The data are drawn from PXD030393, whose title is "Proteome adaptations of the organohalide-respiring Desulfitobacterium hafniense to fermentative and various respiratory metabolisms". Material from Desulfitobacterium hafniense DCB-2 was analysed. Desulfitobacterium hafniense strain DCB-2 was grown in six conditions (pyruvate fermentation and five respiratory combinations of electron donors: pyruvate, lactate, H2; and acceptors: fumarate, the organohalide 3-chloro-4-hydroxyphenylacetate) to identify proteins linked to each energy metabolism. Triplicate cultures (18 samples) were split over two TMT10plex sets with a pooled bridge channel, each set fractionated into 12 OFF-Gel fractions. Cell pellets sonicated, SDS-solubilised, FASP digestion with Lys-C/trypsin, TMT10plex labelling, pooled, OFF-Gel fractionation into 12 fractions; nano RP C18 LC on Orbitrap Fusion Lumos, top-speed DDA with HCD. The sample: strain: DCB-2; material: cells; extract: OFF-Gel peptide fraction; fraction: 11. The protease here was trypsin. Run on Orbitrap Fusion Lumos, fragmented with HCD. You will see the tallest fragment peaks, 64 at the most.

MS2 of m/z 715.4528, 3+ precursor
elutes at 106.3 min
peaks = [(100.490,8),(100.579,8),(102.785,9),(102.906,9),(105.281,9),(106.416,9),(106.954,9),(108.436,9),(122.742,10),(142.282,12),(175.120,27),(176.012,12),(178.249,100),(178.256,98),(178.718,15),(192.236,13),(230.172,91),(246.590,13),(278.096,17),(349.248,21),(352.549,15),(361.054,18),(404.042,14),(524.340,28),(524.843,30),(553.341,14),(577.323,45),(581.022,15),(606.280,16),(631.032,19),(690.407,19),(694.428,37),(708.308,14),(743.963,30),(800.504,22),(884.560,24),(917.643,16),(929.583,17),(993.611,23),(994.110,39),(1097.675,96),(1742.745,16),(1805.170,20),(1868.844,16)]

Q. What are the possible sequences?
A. (tmt)-FAELK(tmt)PAATVIVATVR [99%]

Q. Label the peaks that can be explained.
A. 175.120 y1, 230.172 cleaved tag, 349.248 a1, 524.340 b5^2, 524.843 b5^2 iso1, 553.341 int. PAATVI, 577.323 b3, 690.407 b4, 694.428 b9^2, 743.963 b10^2, 800.504 b11^2, 884.560 y15^2, 929.583 y9, 1097.675 y11